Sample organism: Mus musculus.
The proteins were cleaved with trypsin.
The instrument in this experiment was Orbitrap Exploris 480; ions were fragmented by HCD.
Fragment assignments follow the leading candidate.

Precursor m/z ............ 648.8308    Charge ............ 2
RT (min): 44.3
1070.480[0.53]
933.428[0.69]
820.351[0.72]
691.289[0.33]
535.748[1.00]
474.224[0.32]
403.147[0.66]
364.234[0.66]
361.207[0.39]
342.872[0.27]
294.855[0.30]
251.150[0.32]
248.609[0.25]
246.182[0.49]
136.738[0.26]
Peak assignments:
mz,ion
251.15,int(IH)
364.23,b3+
535.75,y10++
691.29,y7+
820.35,y8+
933.43,y9+
1070.48,y10+
Possible identities:
1) IIHLEEEGGSGR (prob. 90%)
PTMs: none
Calculated mass: 1295.6470 Da
Error: +0.1 ppm
Species: Mus musculus
Measured neutral mass: 1295.647 Da